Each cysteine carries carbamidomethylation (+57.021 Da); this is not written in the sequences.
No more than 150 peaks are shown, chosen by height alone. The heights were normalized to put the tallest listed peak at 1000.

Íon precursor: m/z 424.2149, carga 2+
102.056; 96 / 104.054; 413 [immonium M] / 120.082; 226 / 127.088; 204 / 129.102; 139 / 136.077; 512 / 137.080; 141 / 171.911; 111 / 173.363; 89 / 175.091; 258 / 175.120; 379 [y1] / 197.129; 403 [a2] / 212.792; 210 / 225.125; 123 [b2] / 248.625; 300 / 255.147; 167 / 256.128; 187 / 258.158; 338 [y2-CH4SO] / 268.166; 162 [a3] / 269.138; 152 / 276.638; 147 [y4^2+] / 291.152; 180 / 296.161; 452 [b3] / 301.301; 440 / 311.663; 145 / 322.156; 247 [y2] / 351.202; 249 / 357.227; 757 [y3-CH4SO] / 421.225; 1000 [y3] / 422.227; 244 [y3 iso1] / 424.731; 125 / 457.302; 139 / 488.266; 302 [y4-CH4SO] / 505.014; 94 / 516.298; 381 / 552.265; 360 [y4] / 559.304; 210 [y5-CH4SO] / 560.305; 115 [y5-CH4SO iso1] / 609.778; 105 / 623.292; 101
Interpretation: [Gln->pyro-Glu]-QLAMVM[Oxidation]R (high, 99%)
Modified residues: cyclisation to pyroglutamate on the N-terminus and oxidation on M6
Formula: C35H62N10O10S2
Mass error: +7.2 ppm
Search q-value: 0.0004
Taxon: Homo sapiens
Residues whose order the peaks leave open: Q1-L2

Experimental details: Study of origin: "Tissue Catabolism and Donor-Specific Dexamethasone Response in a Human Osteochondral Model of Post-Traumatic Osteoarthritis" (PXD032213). This one is from Homo sapiens. Protein digestion was performed with trypsin. Instrument: Q Exactive HF-X (fragmentation by HCD).